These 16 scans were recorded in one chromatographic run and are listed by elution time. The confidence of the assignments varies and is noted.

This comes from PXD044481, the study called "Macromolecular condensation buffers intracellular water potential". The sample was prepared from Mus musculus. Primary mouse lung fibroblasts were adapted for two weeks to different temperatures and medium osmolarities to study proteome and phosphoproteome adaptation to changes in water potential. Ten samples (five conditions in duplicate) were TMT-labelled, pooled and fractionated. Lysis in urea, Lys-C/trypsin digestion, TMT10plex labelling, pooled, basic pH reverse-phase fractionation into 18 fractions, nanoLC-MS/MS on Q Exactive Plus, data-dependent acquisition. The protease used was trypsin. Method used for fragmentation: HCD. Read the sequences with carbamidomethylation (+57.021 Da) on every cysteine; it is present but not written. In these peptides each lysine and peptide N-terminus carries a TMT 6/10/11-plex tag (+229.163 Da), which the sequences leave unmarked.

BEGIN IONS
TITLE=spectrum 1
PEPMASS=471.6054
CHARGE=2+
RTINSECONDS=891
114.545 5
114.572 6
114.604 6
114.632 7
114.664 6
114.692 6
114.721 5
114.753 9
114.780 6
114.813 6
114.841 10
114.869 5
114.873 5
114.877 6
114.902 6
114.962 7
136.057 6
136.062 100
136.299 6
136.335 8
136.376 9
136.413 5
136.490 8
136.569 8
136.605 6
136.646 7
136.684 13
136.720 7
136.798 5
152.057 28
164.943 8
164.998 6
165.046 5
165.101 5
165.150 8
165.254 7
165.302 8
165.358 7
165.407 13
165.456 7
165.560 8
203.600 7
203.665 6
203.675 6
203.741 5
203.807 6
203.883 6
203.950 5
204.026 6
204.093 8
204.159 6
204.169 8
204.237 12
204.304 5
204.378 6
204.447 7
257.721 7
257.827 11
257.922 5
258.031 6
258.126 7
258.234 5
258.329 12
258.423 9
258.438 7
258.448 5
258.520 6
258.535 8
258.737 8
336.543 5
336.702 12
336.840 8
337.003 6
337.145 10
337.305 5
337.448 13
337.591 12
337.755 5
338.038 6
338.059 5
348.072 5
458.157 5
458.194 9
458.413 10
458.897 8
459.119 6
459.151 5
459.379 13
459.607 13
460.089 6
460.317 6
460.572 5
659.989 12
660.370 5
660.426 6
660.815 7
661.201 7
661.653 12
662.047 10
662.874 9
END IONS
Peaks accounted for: none
Assignment: unassigned

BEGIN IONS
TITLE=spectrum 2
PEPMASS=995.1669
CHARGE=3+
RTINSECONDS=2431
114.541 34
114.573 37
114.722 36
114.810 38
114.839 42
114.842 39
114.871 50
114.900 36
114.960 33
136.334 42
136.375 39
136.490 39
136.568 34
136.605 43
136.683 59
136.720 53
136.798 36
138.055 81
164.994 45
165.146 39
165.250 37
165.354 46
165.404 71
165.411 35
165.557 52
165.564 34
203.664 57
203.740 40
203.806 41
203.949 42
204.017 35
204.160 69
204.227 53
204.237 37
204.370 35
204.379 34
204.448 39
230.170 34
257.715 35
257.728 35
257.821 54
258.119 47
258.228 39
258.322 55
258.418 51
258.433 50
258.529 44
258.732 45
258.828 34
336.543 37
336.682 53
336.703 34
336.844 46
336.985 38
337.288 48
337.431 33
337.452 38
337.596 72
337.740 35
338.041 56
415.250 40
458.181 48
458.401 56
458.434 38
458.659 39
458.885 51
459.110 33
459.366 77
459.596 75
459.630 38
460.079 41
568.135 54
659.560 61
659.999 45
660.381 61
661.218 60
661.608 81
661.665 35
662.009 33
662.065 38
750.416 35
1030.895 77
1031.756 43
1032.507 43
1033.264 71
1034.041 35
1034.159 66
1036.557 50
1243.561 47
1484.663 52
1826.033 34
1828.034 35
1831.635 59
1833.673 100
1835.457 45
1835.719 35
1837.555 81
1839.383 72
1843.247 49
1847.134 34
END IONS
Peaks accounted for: none
Assignment: unknown

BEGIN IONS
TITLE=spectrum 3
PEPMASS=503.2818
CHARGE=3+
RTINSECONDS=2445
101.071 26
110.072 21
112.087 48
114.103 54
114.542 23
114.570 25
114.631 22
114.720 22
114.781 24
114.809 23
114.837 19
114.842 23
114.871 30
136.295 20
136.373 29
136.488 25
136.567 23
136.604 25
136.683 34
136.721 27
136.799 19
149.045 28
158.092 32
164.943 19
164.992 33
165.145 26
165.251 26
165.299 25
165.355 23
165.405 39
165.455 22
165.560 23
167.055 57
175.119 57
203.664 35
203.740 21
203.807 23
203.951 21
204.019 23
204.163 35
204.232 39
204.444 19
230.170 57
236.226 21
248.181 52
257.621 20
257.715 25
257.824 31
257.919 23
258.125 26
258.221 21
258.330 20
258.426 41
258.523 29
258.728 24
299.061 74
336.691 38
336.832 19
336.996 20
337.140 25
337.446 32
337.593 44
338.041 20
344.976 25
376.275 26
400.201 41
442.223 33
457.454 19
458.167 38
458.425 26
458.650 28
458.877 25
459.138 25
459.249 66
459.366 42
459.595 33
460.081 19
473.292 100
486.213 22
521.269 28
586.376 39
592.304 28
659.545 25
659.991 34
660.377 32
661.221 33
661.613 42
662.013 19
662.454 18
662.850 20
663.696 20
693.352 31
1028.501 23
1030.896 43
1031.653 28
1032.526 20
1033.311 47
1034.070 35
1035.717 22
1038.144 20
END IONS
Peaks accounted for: none
Assignment: unassigned

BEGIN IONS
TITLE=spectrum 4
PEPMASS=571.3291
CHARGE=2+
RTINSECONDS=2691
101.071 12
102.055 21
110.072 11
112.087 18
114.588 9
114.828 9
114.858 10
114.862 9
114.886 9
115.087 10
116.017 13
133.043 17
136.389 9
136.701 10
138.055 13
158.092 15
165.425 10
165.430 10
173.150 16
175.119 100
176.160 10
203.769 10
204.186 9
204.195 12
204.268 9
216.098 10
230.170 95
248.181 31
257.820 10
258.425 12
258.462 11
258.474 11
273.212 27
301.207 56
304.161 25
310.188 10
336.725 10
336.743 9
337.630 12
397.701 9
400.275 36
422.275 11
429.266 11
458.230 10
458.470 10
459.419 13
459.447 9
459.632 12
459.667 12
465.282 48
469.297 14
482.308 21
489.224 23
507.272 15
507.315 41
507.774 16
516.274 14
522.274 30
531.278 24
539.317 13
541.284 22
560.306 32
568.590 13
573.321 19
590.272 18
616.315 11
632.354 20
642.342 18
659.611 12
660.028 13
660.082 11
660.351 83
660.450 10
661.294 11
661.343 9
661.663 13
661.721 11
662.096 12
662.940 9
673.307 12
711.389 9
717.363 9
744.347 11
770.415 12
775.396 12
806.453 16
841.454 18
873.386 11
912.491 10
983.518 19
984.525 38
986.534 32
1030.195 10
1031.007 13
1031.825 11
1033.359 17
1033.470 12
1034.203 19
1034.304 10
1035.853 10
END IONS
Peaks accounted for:
- y1, 175.119
- y4, 482.308
- y8, 770.415
- y9, 841.454
- b1, 301.207
- b3, 429.266
- b5, 573.321
- b6, 660.351
- y1-17, 158.092
- y4-17, 465.282
- b6-18, 642.342
- a1, 273.212
- a6, 632.354
- AGS internal, 216.098
- R-17 immonium, 112.087
- cleaved tag, 230.170
Assignment: AAGSGSPPLR
P(correct): 0.80

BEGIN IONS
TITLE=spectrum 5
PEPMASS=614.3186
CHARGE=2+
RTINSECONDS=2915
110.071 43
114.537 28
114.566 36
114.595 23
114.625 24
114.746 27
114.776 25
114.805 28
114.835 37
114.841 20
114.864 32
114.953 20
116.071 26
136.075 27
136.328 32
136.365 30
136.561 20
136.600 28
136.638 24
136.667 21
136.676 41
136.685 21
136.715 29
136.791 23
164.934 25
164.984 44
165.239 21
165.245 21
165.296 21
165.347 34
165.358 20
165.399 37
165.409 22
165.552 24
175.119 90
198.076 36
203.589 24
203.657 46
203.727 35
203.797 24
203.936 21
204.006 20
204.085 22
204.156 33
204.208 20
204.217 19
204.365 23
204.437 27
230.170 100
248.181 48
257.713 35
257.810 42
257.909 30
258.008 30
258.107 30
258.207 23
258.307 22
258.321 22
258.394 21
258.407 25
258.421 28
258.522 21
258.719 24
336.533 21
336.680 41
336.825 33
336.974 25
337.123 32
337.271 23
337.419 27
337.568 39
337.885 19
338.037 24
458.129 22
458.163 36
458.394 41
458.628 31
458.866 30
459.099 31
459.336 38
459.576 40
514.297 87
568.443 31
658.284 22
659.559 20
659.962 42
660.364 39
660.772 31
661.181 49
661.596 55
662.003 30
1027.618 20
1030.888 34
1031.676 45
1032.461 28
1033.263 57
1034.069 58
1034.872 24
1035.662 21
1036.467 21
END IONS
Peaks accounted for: none
Assignment: none found

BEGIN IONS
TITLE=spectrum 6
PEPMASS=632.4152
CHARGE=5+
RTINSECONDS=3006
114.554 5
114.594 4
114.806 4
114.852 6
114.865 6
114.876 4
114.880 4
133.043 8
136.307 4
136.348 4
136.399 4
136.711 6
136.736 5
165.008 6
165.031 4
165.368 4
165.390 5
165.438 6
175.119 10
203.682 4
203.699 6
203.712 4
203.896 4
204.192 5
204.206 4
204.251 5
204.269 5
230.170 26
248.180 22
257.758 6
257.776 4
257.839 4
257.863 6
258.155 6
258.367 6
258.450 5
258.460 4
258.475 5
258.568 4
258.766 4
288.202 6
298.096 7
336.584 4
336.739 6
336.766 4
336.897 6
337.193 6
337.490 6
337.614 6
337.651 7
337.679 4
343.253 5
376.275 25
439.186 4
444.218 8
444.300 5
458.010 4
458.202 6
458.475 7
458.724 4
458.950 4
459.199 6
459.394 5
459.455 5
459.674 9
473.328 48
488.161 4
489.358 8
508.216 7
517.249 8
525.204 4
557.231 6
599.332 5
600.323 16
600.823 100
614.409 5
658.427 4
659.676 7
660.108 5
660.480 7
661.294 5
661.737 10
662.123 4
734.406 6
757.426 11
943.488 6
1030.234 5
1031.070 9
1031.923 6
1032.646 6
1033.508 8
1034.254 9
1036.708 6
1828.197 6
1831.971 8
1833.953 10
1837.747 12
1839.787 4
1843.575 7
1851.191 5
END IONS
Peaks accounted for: none
Assignment: none found

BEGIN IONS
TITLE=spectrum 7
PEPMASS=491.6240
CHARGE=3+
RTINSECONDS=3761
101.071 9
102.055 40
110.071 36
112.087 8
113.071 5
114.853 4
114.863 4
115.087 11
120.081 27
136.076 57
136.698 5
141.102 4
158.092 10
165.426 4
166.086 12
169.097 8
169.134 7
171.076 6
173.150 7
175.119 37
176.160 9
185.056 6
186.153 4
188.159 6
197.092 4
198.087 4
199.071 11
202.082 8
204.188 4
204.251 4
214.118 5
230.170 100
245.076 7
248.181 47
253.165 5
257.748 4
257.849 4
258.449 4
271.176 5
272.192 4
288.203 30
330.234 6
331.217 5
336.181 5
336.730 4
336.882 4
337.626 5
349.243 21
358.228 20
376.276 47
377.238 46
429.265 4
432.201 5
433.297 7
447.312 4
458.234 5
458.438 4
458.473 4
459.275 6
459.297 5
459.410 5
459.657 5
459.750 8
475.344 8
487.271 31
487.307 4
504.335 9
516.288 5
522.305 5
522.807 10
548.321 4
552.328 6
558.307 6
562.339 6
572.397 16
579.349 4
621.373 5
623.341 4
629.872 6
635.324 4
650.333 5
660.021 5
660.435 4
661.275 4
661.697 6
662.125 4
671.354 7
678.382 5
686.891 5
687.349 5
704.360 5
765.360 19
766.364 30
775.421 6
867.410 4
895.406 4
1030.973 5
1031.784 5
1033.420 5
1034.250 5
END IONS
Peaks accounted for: none
Assignment: none found

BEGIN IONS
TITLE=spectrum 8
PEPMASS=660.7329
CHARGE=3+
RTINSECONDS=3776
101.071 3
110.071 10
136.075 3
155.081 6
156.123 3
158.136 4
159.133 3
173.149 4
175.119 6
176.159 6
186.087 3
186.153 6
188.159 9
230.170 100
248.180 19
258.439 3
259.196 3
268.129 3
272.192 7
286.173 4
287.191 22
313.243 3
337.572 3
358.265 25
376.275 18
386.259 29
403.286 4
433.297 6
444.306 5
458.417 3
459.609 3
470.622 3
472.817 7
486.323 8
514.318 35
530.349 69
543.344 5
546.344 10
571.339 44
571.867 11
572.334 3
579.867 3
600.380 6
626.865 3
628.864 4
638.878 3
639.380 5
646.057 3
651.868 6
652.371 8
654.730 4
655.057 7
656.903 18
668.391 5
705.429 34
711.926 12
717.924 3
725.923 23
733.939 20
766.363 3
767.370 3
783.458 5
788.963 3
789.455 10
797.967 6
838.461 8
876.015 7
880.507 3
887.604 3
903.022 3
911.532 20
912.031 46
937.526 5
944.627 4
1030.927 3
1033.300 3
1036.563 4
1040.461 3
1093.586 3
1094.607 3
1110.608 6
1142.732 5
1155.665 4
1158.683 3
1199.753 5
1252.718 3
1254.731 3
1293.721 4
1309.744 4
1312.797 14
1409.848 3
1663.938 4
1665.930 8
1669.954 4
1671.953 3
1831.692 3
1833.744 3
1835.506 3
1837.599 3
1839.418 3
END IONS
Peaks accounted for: none
Assignment: none found

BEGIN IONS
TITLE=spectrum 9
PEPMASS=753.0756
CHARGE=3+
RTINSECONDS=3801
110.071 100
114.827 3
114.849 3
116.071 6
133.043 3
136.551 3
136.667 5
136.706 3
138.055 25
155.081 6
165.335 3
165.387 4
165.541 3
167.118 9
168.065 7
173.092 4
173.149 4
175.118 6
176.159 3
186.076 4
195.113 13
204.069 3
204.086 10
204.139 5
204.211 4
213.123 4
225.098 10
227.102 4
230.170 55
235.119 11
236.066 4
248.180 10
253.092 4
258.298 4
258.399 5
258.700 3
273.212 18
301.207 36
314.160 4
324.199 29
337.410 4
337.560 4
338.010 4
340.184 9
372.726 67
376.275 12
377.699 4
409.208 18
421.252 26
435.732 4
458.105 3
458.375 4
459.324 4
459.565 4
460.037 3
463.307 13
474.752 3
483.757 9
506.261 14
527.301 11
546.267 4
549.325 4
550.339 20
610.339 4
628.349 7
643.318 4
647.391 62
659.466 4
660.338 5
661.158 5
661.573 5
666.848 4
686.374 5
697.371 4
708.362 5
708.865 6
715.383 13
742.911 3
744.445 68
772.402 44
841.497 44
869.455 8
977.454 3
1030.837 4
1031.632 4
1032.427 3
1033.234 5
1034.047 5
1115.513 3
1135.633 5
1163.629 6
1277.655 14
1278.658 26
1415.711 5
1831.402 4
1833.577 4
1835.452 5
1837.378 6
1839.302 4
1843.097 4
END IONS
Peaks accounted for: none
Assignment: not identified

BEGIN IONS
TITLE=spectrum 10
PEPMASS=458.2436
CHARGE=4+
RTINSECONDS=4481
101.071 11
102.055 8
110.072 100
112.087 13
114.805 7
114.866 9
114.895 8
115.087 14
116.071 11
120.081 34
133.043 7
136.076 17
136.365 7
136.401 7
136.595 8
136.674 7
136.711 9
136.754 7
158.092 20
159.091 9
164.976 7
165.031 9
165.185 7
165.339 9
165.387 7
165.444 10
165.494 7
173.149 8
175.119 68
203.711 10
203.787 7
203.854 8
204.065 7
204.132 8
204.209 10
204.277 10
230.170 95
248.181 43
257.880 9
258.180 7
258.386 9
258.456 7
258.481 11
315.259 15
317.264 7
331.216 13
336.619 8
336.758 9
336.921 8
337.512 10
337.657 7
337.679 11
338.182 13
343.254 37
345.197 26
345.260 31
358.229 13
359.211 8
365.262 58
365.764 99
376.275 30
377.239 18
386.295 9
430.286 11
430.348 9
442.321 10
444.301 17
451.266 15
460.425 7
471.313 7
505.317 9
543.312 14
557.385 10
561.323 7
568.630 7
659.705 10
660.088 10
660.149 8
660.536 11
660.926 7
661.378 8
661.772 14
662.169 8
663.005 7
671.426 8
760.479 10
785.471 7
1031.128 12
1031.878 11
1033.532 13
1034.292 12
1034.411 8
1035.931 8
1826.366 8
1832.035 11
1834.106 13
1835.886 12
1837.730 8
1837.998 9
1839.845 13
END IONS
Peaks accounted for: none
Assignment: unknown

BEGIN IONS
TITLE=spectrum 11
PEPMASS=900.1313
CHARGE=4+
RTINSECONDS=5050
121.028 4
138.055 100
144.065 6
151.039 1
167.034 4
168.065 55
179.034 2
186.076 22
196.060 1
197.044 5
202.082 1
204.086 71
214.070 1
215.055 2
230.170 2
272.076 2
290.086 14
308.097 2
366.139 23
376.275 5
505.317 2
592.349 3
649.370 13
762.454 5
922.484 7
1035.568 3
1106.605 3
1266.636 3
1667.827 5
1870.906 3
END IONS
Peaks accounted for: none
Assignment: no confident match

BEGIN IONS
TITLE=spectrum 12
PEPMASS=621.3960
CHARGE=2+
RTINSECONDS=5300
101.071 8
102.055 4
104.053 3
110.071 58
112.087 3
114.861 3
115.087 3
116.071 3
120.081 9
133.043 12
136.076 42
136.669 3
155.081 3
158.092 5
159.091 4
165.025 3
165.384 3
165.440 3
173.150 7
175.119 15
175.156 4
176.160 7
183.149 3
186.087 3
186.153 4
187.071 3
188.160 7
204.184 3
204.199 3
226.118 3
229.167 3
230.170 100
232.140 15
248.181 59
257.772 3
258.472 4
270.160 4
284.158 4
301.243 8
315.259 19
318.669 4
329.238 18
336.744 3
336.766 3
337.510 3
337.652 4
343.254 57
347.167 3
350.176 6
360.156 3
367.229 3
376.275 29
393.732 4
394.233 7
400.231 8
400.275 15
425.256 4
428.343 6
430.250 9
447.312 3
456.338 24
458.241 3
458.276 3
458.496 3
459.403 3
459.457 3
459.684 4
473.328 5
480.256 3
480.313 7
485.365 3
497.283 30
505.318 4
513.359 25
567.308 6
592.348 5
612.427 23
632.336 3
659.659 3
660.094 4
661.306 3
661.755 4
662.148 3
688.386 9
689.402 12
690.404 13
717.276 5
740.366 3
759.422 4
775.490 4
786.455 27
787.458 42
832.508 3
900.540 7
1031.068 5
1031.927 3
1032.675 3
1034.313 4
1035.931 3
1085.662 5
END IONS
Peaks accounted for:
- y1, 376.275
- y2, 505.318
- y3, 592.348
- y4, 689.402
- y5, 786.455
- y5(2+), 393.732
- b1, 343.254
- b2, 456.338
- a1, 315.259
- a2, 428.343
- E immonium, 102.055
- cleaved tag, 230.170
Assignment: LLPPSEK
P(correct): 0.80

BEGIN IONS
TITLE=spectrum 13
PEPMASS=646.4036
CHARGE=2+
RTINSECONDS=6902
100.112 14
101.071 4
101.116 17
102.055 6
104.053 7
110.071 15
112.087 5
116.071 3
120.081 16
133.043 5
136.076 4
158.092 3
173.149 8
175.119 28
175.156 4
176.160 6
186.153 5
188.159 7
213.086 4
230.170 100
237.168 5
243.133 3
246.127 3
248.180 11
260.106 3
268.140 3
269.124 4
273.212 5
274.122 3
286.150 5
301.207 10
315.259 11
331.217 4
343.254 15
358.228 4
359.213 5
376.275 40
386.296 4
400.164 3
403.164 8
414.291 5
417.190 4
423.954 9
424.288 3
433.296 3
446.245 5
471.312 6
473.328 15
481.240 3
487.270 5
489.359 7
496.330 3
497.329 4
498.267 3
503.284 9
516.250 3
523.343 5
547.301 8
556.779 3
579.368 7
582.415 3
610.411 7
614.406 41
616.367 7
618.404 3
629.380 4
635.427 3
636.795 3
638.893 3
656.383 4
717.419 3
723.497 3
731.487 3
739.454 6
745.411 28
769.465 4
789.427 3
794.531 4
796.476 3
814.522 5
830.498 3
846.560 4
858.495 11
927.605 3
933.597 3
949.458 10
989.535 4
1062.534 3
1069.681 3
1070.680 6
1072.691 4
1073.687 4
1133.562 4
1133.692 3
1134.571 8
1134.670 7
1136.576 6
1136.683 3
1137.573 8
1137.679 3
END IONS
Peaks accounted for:
- y1, 376.275
- y2, 523.343
- y5, 846.560
- y6, 933.597
- b1, 359.213
- b2, 446.245
- b4, 656.383
- b5, 769.465
- a1, 331.217
- E immonium, 102.055
- F immonium, 120.081
- cleaved tag, 230.170
Assignment: ESPLLFK
P(correct): 0.45
Probable co-eluting peptide: ICLEIMQR (2+), giving y1 175.119, b2 503.284, y4 547.301, b3 616.367, b4 745.411, y6 789.427, b5 858.495, y7 949.458, b6 989.535

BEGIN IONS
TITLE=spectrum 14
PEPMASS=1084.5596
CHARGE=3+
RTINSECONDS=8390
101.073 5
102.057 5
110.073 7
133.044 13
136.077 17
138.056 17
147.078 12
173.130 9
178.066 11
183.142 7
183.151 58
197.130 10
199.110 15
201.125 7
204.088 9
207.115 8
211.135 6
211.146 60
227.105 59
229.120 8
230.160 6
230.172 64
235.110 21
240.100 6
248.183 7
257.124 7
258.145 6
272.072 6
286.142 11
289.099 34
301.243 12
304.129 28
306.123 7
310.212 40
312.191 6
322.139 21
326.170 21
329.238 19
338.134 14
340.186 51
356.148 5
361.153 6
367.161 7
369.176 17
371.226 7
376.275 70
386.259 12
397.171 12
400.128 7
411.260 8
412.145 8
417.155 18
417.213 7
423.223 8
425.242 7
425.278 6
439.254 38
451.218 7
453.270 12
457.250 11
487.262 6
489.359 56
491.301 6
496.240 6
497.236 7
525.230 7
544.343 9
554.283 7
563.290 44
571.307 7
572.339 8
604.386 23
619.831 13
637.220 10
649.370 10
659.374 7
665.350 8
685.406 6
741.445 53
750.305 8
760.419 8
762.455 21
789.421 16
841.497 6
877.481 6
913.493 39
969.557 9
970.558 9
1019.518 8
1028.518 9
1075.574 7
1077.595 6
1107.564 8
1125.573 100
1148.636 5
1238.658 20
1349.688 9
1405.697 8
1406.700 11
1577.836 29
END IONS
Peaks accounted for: none
Assignment: unassigned
Part of the spectrum fits: VGWSTMQASLDLGTDK (2+), giving y1 376.275, b2 386.259, y2 491.301, b3 572.339, y4 649.370, b4 659.374, b5 760.419, y5 762.455, y6 877.481, b7 1019.518, y8 1077.595, y9 1148.636, b11 1405.697

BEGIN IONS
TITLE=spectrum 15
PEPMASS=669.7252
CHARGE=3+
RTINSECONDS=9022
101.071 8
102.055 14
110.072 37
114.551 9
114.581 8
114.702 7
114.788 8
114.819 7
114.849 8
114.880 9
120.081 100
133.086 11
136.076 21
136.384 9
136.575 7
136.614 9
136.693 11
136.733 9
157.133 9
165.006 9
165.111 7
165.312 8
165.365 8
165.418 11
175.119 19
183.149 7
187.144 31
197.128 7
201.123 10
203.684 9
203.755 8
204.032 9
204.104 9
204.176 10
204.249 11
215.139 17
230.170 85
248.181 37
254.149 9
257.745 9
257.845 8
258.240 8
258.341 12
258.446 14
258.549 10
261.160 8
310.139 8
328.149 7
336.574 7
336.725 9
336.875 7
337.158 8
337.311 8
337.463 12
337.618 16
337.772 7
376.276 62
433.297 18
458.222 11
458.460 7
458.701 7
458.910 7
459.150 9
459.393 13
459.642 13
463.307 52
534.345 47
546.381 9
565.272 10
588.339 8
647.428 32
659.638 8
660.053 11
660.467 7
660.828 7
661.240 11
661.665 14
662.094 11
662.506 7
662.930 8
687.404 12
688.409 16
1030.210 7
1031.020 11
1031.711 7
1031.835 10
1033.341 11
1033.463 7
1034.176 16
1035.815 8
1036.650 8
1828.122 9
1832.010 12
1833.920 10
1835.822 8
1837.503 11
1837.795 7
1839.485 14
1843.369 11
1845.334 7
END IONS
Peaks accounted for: none
Assignment: unassigned

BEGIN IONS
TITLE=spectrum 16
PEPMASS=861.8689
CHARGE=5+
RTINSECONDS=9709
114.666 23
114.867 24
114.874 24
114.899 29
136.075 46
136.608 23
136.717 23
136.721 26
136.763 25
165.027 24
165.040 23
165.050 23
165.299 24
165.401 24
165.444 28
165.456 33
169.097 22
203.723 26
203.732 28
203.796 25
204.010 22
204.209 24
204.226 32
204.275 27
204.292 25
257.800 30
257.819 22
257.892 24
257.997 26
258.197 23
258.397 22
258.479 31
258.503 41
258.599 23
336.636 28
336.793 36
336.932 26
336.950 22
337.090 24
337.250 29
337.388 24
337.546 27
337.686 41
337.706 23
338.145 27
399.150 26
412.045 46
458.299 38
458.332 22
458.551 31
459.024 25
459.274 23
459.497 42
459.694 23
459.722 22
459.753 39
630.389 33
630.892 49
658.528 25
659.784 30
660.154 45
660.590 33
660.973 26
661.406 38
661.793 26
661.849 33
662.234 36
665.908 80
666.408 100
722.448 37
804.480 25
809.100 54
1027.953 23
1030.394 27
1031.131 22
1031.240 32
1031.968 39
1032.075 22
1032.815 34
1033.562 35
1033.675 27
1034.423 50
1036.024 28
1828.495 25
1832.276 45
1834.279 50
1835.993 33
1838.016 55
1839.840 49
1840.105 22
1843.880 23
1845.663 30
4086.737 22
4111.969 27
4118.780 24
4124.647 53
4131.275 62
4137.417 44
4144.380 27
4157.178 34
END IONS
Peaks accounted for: none
Assignment: unknown